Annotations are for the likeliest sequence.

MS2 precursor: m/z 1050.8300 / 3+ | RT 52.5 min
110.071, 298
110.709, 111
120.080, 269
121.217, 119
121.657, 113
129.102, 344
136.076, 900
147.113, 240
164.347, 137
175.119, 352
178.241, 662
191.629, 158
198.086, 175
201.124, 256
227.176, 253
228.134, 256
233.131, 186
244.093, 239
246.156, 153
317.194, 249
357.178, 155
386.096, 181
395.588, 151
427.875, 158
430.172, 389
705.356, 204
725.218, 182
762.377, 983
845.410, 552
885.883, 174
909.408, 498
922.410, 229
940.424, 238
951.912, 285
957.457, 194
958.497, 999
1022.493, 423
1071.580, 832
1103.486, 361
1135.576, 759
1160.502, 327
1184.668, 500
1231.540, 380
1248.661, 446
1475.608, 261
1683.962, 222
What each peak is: y1 at 175.119, y2 at 246.156, y3 at 317.194, y7 at 705.356, y8 at 762.377, y9 at 909.408, y10 at 1022.493, y11 at 1135.576, y12 at 1248.661, b3 at 430.172, b7 at 940.424, b8 at 1103.486, b9 at 1160.502, b10 at 1231.540, b12 at 1475.608, b16^2 at 951.912, y9-64 at 845.410, y10-64 at 958.497, y11-64 at 1071.580, y12-64 at 1184.668, b7-18 at 922.410, int II at 227.176, int NI at 228.134, int EN at 244.093, int ENI at 357.178, immonium H at 110.071, immonium F at 120.080, immonium Y at 136.076
Shortlist: {"EYHLFSYYGAEDAENIIILM(ox)GSATEAAR": "99%"}
PTMs: oxidation on M20 | Formula: C140H208N34O47S | Monoisotopic mass: 3149.4652 Da | Precursor error: +0.9 ppm | Bonds covered: 15 of 27 | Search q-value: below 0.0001 | Precursor neutral mass: 3149.468 Da

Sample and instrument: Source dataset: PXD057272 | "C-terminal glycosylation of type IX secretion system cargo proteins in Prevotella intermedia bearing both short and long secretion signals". Sample organism: Prevotella intermedia ATCC 25611 = DSM 20706. Experimental condition: strain: ATCC 25611; medium: brain-heart infusion and tryptic soy broth with hemin, vitamin K and cysteine; time: 24 h growth. Peptides were generated by digestion with trypsin. The instrument used was Orbitrap Fusion Lumos.